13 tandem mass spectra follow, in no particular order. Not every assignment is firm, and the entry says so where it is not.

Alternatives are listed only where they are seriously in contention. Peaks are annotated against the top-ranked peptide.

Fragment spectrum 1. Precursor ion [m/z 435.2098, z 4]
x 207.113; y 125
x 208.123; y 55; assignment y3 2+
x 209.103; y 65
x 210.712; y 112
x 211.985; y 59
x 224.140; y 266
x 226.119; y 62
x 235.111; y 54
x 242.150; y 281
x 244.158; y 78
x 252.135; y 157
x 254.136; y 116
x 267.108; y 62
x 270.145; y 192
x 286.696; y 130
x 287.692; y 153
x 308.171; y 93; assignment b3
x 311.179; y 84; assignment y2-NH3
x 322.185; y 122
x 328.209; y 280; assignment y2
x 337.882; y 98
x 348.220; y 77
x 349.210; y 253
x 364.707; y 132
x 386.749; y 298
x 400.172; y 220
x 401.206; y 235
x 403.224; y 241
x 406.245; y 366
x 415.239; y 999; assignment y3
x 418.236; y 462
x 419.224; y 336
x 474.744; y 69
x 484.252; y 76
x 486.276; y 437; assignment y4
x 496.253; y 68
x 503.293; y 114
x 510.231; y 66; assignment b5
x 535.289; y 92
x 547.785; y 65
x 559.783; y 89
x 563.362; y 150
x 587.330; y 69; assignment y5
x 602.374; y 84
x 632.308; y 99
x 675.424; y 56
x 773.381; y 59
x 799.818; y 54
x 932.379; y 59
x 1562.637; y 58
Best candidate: VAHSDK[+4.0251]PGS[+79.9663]TSTASFR[+6.0201]
How sure: 35%
Lower-ranked matches: VAHSDK[+4.0251]PGSTS[+79.9663]TASFR[+6.0201] [30%]; VAHSDK[+4.0251]PGST[+79.9663]STASFR[+6.0201] [25%]; another sequence or form [10%]
The site of the modification is ambiguous.
Precursor neutral mass: 1736.810 Da

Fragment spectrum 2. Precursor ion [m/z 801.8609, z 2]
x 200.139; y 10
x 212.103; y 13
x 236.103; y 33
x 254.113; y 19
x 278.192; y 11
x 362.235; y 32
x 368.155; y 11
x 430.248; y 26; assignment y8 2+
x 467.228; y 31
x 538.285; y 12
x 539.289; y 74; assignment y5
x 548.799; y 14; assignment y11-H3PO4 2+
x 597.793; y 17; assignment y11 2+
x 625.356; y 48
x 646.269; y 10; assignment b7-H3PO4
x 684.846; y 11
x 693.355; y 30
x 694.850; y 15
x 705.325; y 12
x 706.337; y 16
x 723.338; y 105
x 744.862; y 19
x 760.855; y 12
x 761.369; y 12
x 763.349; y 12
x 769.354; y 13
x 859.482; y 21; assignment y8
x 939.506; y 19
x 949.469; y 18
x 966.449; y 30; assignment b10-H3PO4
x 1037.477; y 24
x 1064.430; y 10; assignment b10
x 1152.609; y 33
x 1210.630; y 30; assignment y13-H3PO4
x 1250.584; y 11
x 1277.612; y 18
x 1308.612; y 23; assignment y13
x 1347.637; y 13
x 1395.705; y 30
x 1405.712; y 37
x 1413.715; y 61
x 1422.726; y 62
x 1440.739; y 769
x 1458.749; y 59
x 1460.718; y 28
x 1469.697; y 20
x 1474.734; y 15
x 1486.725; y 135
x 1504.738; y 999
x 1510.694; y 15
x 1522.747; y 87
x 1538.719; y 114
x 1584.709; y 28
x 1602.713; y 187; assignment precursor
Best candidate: M[+15.9949]FGGPGT[+79.9663]ASR[+6.0201]PSSSR[+6.0201]
How sure: 70%
Lower-ranked matches: another sequence or form [30%]
Precursor neutral mass: 1601.707 Da

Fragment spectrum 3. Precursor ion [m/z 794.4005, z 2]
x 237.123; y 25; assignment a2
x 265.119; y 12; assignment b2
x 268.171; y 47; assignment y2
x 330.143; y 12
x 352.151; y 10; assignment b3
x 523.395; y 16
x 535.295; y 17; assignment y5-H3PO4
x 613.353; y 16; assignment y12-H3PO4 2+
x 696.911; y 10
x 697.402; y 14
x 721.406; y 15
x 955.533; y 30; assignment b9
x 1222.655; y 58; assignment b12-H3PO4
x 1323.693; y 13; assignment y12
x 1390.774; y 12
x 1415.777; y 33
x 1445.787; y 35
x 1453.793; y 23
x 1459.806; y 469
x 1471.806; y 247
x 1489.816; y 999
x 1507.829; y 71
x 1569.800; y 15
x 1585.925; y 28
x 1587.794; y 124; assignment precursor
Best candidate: TYSLGSALR[+6.0201]PST[+79.9663]SR[+6.0201]
How sure: 50%
Lower-ranked matches: TYSLGSALR[+6.0201]PS[+79.9663]TSR[+6.0201] [35%]; another sequence or form [15%]
The site of the modification is ambiguous.
Precursor neutral mass: 1586.786 Da

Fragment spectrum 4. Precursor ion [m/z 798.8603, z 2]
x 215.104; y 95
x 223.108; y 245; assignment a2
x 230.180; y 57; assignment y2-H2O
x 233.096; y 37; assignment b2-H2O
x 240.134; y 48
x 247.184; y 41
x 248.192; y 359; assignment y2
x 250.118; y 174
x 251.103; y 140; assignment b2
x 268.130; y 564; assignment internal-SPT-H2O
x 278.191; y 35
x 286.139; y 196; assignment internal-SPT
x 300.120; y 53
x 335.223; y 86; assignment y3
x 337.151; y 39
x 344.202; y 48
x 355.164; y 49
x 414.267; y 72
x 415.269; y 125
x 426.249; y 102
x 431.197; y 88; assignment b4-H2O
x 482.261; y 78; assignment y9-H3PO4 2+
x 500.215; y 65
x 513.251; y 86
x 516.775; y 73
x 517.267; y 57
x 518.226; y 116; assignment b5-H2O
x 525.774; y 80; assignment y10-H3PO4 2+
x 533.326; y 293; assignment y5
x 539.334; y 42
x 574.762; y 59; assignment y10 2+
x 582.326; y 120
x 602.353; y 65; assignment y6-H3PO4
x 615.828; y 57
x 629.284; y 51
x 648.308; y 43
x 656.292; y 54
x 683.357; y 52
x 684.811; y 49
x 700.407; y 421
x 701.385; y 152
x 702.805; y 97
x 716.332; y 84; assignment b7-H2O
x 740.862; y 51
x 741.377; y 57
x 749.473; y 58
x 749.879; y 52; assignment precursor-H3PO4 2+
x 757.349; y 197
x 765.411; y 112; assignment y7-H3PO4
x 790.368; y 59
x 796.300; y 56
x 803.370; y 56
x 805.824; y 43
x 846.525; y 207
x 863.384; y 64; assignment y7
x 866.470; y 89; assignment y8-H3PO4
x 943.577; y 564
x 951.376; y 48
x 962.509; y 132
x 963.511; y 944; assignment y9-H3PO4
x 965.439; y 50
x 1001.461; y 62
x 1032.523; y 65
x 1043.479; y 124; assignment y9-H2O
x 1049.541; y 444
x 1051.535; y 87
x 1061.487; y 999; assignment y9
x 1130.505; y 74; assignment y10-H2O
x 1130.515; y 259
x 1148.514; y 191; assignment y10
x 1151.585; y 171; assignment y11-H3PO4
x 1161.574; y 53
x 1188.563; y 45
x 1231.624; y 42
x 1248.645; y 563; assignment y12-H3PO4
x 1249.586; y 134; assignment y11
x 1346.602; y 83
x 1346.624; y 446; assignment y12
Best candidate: YSPTSPTYS[+79.9663]PTSPK[+4.0251]
How sure: 99%
Modifications: phosphorylation on S9 and a SILAC label on K14; Theoretical neutral mass: 1595.7058 Da; Bond coverage: 8 of 13; Precursor neutral mass: 1595.706 Da

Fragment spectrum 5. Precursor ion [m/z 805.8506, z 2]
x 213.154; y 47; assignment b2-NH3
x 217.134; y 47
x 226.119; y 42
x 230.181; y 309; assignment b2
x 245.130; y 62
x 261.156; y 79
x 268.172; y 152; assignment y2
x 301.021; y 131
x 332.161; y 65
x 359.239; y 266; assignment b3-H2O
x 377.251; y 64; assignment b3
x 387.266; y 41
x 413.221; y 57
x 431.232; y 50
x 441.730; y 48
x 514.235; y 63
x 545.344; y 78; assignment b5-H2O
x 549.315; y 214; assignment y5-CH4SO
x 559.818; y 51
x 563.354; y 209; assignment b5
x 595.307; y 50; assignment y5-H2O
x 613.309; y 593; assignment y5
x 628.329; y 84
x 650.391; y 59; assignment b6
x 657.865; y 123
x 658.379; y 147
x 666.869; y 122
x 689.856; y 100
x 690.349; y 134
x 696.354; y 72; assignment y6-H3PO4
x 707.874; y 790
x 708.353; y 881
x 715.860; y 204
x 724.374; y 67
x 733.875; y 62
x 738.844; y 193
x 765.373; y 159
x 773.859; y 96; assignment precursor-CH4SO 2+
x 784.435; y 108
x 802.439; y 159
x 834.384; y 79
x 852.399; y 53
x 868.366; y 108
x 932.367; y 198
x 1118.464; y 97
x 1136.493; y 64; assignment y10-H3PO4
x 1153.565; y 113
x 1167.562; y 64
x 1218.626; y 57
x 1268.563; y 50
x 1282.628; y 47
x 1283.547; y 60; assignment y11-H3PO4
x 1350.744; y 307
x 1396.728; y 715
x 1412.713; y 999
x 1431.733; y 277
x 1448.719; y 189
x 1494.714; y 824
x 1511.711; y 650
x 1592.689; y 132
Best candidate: K[+4.0251]PFSVSS[+79.9663]T[+79.9663]PTM[+15.9949]SR[+6.0201]
How sure: 75%
Lower-ranked matches: K[+4.0251]PFSVS[+79.9663]ST[+79.9663]PTM[+15.9949]SR[+6.0201] [20%]
The site of the modification is ambiguous.
Precursor neutral mass: 1609.687 Da

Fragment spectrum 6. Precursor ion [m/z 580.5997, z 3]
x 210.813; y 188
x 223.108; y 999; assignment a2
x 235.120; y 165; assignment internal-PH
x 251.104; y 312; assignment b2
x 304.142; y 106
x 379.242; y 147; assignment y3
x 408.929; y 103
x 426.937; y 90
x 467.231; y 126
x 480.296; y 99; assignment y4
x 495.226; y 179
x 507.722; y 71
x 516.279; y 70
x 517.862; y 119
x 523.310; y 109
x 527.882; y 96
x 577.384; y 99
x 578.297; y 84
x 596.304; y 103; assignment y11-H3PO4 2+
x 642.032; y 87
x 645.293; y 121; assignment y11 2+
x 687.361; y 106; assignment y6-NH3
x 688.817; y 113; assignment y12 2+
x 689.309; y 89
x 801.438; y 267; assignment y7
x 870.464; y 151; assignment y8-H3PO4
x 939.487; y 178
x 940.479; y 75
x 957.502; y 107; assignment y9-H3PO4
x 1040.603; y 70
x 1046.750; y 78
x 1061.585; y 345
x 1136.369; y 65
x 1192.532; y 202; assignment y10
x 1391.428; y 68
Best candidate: SYISPHSS[+79.9663]PSHTPTR[+6.0201]
How sure: 90%
Lower-ranked matches: SYISPHS[+79.9663]SPSHTPTR[+6.0201] [5%]
The site of the modification is ambiguous.
Modifications: phosphorylation on S8 and a heavy SILAC label on R15; Theoretical neutral mass: 1738.7771 Da; Bond coverage: 7 of 14; Precursor neutral mass: 1738.777 Da

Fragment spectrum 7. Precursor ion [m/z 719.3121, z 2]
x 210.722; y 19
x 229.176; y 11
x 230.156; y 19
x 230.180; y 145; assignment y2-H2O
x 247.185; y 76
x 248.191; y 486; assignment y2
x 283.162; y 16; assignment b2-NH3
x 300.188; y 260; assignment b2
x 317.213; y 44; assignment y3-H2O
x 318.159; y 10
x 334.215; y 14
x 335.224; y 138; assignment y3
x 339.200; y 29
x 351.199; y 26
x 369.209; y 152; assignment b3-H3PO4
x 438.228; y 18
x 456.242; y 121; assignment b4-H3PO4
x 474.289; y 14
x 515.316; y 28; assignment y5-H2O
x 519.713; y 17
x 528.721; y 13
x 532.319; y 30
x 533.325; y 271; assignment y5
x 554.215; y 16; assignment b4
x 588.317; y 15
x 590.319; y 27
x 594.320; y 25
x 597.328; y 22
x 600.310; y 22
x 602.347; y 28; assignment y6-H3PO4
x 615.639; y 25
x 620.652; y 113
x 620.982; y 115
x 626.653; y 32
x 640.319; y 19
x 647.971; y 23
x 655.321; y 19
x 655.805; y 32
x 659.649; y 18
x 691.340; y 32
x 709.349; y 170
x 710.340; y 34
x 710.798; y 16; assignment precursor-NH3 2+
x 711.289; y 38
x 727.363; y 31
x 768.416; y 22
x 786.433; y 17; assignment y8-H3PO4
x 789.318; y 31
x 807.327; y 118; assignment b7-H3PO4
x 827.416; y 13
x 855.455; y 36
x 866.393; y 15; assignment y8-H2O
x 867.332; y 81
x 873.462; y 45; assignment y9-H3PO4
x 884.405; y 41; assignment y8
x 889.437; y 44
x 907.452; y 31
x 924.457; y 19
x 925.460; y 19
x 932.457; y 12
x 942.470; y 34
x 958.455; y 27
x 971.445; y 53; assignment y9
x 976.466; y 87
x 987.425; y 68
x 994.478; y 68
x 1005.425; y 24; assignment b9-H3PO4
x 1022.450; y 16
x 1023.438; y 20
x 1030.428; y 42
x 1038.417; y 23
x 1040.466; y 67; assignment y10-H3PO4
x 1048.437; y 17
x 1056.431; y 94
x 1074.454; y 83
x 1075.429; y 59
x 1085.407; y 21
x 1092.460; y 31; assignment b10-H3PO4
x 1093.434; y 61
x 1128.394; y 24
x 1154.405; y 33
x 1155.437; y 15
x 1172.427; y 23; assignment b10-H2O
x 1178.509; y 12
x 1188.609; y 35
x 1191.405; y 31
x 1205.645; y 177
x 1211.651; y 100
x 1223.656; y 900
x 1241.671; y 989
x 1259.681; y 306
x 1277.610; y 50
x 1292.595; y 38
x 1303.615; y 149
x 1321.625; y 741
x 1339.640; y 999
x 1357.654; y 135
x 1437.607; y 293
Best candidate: R[+6.0201]HS[+79.9663]SPSS[+79.9663]PTSPK[+4.0251]
How sure: 65%
Lower-ranked matches: R[+6.0201]HS[+79.9663]SPSSPTS[+79.9663]PK[+4.0251] [25%]
The site of the modification is ambiguous.
Precursor neutral mass: 1436.610 Da

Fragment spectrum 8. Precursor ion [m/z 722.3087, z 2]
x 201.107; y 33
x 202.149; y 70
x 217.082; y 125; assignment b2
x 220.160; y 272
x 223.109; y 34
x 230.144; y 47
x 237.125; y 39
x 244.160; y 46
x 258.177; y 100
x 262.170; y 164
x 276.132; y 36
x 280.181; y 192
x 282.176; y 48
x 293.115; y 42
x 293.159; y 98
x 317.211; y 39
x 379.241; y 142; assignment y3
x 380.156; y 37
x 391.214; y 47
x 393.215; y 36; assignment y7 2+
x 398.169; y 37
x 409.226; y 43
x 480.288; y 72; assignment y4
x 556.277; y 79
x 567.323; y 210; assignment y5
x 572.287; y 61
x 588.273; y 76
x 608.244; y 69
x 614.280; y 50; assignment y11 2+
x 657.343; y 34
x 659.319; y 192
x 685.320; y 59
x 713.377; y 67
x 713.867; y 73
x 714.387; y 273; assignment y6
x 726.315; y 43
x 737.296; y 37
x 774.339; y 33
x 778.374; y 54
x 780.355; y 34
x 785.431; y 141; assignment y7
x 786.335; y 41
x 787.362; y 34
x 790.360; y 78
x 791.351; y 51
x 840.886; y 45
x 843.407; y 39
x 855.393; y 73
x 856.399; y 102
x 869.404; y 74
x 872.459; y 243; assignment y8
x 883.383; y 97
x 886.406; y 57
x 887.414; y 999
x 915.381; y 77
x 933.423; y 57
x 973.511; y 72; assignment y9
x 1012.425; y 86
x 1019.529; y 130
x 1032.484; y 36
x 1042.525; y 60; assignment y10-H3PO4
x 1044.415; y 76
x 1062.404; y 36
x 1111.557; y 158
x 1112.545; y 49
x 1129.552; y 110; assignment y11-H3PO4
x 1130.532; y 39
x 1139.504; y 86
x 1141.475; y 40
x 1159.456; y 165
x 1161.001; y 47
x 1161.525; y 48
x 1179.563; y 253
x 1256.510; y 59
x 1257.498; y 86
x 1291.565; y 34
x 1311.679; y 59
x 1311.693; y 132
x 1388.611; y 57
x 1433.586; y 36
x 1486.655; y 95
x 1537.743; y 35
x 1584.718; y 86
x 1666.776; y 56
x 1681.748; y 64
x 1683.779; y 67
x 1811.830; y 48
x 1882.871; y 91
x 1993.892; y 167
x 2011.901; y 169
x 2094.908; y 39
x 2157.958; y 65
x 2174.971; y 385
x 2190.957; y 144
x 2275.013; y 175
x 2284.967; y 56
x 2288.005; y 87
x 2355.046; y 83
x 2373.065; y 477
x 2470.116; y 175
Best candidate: SESS[+79.9663]TSAFSTPTR[+6.0201]
How sure: 70%
Lower-ranked matches: SES[+79.9663]STSAFSTPTR[+6.0201] [30%]
The site of the modification is ambiguous.
Precursor neutral mass: 1442.603 Da

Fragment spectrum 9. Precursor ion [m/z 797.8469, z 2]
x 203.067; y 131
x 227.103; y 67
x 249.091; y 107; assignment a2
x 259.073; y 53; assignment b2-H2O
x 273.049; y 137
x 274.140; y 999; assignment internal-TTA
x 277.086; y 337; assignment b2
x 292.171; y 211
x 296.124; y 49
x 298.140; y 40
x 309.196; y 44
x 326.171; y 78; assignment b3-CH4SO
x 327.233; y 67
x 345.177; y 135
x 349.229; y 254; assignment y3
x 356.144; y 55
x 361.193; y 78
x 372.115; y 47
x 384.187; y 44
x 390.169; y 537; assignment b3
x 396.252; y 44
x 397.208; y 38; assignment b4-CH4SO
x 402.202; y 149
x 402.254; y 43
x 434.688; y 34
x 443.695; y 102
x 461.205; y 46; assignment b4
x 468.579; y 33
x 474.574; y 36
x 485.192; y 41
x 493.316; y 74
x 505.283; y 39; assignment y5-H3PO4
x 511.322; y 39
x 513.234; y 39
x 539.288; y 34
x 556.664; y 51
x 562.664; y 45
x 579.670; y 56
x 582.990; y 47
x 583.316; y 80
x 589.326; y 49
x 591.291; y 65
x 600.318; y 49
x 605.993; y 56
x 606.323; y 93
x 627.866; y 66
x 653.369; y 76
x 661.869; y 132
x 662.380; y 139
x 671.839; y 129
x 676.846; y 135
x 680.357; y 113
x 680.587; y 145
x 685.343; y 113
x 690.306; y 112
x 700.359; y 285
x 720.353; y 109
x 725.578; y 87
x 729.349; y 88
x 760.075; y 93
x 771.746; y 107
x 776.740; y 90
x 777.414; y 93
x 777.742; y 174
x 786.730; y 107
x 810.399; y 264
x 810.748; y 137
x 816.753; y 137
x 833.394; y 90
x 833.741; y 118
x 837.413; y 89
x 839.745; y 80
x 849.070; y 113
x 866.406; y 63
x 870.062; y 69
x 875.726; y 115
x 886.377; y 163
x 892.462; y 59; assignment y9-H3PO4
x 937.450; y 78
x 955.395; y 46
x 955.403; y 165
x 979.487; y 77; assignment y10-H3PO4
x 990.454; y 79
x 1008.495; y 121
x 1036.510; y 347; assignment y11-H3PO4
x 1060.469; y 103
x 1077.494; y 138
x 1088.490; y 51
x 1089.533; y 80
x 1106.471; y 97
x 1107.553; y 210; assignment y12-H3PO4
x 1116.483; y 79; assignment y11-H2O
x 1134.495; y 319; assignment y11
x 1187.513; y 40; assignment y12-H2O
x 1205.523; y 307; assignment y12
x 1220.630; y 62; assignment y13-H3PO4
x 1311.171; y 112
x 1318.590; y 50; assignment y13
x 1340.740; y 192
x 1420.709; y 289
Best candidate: M[+15.9949]ELAGSNTTASS[+79.9663]PAR[+6.0201]
How sure: 60%
Lower-ranked matches: M[+15.9949]ELAGSNTTAS[+79.9663]SPAR[+6.0201] [10%]; M[+15.9949]ELAGSNT[+79.9663]TASSPAR[+6.0201] [10%]; M[+15.9949]ELAGSNTT[+79.9663]ASSPAR[+6.0201] [5%]
The site of the modification is ambiguous.
Precursor neutral mass: 1593.679 Da

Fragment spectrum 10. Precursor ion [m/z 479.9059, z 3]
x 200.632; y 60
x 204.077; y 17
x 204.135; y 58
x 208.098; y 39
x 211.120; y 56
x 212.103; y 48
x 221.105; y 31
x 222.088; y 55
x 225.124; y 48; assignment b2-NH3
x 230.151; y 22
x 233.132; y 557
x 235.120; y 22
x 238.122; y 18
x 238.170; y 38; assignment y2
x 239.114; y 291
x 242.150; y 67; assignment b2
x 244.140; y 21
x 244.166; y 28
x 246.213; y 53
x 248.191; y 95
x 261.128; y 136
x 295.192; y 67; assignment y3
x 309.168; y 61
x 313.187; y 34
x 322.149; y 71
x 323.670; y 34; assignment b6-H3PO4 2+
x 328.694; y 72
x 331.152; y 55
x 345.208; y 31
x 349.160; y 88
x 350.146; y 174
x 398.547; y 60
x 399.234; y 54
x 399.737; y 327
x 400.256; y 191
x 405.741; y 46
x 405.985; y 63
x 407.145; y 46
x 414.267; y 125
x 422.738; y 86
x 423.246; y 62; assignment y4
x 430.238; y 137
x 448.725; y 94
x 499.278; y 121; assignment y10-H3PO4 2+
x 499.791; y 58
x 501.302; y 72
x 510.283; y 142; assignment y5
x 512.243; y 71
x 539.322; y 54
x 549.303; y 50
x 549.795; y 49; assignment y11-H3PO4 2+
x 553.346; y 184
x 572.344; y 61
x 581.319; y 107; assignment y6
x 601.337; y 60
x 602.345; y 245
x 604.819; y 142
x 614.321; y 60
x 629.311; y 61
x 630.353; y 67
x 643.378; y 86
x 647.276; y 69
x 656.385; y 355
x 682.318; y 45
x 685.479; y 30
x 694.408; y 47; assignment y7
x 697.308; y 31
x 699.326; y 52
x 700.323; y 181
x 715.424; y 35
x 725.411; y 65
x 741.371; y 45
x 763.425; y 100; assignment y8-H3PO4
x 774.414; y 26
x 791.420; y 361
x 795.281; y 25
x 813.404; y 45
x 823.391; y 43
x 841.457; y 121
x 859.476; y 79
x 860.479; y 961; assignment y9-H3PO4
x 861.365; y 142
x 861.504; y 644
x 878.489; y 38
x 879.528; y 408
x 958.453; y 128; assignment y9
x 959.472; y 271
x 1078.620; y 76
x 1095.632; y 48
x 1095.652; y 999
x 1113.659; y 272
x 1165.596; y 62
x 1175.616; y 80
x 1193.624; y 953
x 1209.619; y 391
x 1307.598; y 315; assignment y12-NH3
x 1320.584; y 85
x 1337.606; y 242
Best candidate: LQTHPS[+79.9663]LASQGSK[+4.0251]
How sure: 99%
Modifications: phosphorylation on S6 and a SILAC label on K13; Theoretical neutral mass: 1436.6963 Da; Bond coverage: 8 of 12; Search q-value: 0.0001; Precursor neutral mass: 1436.696 Da

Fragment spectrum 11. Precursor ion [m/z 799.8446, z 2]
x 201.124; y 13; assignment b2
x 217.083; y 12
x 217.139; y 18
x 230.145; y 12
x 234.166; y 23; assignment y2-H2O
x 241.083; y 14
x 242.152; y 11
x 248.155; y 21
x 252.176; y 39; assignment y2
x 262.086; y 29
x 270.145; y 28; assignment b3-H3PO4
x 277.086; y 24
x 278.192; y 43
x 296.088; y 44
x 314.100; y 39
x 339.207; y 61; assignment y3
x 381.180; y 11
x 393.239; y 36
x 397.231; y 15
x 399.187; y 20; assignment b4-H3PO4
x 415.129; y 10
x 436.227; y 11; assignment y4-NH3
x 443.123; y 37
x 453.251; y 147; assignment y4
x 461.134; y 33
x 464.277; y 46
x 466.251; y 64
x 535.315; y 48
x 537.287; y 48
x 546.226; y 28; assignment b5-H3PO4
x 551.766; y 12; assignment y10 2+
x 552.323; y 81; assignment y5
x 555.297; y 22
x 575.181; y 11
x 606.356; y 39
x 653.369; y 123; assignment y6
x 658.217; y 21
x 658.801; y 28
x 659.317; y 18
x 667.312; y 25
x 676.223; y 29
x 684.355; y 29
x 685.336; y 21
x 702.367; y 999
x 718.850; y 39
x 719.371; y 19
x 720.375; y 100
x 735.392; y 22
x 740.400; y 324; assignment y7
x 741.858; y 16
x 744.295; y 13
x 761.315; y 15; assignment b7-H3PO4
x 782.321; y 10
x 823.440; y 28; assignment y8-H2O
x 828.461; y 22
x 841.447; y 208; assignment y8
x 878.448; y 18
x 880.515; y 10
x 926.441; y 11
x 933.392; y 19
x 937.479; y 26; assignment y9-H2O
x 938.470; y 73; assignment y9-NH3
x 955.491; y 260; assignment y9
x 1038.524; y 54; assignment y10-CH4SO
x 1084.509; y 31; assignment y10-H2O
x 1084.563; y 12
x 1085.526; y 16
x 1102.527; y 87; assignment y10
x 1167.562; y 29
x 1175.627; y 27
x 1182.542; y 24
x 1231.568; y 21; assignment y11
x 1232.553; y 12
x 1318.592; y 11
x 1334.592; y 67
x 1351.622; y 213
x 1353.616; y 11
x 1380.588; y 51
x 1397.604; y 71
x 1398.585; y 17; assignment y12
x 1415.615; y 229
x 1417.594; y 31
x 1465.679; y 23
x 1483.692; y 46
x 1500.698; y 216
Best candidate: LSS[+79.9663]EM[+15.9949]NTSTVNSAR[+6.0201]
How sure: 75%
Lower-ranked matches: LS[+79.9663]SEM[+15.9949]NTSTVNSAR[+6.0201] [25%]
The site of the modification is ambiguous.
Precursor neutral mass: 1597.675 Da

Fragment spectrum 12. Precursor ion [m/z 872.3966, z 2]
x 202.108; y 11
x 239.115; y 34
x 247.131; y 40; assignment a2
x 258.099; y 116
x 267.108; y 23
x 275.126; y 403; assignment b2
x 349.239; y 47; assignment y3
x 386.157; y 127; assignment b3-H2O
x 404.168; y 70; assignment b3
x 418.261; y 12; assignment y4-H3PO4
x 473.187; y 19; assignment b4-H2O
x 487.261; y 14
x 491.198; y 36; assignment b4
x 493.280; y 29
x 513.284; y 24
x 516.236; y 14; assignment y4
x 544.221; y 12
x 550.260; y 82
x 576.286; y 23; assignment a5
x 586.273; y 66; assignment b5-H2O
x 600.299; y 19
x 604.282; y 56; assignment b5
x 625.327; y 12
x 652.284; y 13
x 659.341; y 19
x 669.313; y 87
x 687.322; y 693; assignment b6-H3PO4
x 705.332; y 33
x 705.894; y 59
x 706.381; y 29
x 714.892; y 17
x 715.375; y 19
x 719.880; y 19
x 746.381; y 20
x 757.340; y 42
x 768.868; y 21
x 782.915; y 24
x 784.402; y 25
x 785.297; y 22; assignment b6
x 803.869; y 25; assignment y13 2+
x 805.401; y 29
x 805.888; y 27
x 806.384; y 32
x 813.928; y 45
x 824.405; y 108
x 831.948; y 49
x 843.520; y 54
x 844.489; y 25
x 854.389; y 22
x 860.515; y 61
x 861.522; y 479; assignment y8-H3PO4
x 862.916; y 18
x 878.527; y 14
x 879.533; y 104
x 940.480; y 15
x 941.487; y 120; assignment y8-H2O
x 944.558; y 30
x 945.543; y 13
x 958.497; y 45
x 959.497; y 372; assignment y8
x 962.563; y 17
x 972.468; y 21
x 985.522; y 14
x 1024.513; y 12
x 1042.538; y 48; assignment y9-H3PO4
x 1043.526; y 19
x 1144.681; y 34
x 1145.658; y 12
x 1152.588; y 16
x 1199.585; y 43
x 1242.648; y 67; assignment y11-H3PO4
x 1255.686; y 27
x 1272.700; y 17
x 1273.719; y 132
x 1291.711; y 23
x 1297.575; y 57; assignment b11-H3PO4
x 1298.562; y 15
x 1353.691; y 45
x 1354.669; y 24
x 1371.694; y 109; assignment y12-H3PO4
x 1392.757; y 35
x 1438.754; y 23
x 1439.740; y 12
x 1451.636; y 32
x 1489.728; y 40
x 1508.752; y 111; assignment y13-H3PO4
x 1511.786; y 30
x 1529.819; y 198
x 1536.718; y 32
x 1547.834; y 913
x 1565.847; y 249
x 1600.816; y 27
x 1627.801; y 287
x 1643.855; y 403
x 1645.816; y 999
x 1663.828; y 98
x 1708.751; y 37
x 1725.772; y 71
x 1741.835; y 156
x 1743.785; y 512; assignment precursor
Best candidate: HHESIT[+79.9663]PPSR[+6.0201]S[+79.9663]PTK[+4.0251]
How sure: 90%
Modifications: phosphorylation on T6, a heavy SILAC label on R10, phosphorylation on S11 and a SILAC label on K14; Theoretical neutral mass: 1742.7788 Da; Bond coverage: 8 of 13; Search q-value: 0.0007; Precursor neutral mass: 1742.779 Da

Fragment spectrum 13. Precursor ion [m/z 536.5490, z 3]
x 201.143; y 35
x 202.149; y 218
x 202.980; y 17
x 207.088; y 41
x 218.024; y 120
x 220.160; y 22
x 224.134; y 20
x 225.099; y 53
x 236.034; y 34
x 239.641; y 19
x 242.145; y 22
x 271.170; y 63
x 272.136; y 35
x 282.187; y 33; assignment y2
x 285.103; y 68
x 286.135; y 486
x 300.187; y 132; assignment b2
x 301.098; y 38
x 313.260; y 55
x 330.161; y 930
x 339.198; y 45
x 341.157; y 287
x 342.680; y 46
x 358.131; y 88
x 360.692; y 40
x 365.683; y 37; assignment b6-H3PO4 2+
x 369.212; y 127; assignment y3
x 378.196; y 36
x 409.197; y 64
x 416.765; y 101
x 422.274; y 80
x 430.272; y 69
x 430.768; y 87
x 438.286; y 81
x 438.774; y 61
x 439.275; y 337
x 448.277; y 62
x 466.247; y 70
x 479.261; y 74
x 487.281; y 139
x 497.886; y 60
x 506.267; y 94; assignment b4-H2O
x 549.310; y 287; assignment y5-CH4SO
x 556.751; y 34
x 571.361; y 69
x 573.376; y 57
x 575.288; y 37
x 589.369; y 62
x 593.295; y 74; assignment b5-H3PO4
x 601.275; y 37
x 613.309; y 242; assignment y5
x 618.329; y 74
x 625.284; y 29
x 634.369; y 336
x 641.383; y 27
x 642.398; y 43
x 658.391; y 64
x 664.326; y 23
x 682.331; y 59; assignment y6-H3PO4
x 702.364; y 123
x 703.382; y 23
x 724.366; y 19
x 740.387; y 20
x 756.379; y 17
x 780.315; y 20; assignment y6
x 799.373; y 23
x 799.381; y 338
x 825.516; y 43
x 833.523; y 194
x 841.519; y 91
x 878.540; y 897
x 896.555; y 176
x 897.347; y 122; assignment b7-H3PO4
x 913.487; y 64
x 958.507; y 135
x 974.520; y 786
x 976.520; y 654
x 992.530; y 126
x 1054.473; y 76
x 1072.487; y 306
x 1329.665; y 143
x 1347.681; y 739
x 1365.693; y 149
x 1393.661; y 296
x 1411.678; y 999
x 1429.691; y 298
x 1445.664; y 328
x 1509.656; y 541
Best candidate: R[+6.0201]HSHS[+79.9663]HS[+79.9663]PM[+15.9949]STR[+6.0201]
How sure: 65%
Lower-ranked matches: R[+6.0201]HS[+79.9663]HSHS[+79.9663]PM[+15.9949]STR[+6.0201] [20%]; another sequence or form [15%]
The site of the modification is ambiguous.
Precursor neutral mass: 1606.625 Da

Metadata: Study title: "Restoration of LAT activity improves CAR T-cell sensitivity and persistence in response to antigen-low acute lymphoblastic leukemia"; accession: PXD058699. The sample was taken from Homo sapiens. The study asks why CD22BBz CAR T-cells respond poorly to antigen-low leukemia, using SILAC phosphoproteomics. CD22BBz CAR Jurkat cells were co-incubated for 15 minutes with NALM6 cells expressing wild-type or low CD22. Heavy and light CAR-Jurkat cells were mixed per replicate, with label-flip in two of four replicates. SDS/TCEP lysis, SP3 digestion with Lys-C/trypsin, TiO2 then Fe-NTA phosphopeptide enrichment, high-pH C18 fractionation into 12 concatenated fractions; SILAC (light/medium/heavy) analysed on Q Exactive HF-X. Digestion of the proteins employed trypsin. Note that the instrument was Q Exactive HF-X. Where isotope peaks gave a fragment's charge, it was converted to its singly charged m/z.